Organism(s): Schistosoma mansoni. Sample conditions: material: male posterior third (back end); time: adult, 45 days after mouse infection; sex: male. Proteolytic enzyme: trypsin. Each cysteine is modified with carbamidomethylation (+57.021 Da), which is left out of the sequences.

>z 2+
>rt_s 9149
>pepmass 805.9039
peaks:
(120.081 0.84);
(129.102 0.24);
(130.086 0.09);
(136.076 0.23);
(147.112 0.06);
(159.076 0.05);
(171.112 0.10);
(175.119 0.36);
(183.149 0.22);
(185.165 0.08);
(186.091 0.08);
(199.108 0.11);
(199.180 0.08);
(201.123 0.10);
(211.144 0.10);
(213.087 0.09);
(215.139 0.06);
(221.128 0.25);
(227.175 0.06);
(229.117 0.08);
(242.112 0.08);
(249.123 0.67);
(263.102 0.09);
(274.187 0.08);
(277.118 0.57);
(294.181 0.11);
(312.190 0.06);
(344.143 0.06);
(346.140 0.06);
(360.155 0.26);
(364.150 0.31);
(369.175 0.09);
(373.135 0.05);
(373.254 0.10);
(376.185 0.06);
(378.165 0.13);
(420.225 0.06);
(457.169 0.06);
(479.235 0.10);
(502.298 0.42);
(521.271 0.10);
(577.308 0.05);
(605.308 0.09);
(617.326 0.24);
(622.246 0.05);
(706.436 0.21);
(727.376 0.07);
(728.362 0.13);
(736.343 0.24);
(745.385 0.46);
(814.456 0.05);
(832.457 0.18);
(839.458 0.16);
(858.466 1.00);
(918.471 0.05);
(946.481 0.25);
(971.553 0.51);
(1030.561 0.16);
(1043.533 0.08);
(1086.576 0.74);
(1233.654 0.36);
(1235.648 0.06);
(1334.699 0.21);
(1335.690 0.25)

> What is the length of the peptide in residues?
Length: 13 residues.

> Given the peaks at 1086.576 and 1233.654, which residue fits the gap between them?
Observed difference: 147.078. Matching residue: phenylalanine (F). Residue mass: 147.068.

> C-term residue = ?
Arginine, symbol R.

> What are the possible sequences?
FETFDILQDEVVR - 0.99

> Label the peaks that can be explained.
120.081 = Imm-F; 175.119 = y1; 199.180 = internal IL-CO; 201.123 = internal DI-CO; 227.175 = internal IL; 229.117 = internal DI; 249.123 = a2; 263.102 = internal FD; 274.187 = y2; 277.118 = b2; 344.143 = internal DEV; 346.140 = internal TFD-H2O; 360.155 = b3-H2O; 364.150 = internal TFD; 373.135 = internal QDE; 373.254 = y3; 376.185 = internal FDI; 378.165 = b3; 502.298 = y4; 617.326 = y5; 622.246 = b5-H2O; 727.376 = y6-H2O; 728.362 = y6-NH3; 745.385 = y6; 858.466 = y7; 971.553 = y8; 1086.576 = y9; 1233.654 = y10; 1334.699 = y11

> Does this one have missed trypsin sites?
No site was missed.

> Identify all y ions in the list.
y1, y2, y3, y4, y5, y6, y7, y8, y9, y10 and y11.

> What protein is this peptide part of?
Putative glutaredoxin, grx (G4V9X6), residues 160 to 172.